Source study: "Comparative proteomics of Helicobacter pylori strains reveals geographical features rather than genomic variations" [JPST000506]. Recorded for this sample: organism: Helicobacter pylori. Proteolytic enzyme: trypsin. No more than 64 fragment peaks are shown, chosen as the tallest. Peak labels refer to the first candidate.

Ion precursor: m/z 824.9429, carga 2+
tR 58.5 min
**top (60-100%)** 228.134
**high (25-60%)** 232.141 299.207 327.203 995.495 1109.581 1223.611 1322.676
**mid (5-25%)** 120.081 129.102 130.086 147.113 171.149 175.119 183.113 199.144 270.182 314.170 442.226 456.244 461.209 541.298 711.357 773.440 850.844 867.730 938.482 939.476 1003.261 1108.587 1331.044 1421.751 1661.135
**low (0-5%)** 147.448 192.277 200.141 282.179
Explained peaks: 228.134 -> b3; 327.203 -> b4; 995.495 -> y9; 1223.611 -> y11; 232.141 -> y2; 299.207 -> a4; 1322.676 -> y12; 1109.581 -> y10 isotope; 711.357 -> y6; 1108.587 -> y10; 1421.751 -> y13; 461.209 -> y4; 175.119 -> y1; 314.170 -> int VVD; 938.482 -> y8; 541.298 -> b6; 171.149 -> int VV-28; 199.144 -> int VV; 270.182 -> int AVV; 200.141 -> a3
Proposed peptide: GAVVVDIGINHLNDGR
Assignment confidence: almost certain, 99%
Other possibilities: n/a
Chemical formula: C70H117N23O23
Calculated monoisotopic mass: 1647.8693 Da
Precursor error: +1.2 ppm
Share of listed intensity explained: 82%
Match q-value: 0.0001
Protein match: Bifunctional protein FolD (folD, P56467)
Taxon: Helicobacter pylori
Precursor neutral mass: 1647.871 Da
Order taken from the database: G1-V3, I9-N10, H11-L12, N13-D14